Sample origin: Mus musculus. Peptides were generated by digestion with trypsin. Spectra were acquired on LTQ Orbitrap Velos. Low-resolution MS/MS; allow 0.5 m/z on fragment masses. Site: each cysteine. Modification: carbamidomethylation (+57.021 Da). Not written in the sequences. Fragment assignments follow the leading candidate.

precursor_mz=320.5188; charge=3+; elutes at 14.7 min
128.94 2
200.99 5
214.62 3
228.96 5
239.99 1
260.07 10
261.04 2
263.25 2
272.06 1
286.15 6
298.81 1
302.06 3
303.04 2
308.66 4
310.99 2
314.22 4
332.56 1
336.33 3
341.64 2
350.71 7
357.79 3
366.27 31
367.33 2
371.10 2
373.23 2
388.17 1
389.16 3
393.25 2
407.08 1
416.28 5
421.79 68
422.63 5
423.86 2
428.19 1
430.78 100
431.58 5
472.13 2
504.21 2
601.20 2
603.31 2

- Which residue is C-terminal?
  Lysine (K)

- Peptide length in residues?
  The peptide has 8 residues.

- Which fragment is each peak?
  260.07 is y2 | 350.71 is b6 2+ | 366.27 is y6 2+ | 603.31 is y5

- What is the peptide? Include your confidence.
  - DLKDDLIK [very high]

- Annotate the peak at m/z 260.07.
  m/z 260.07 = y2; the last 2 residues (IK), charge 1+.

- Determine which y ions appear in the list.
  y2, y5 and y6.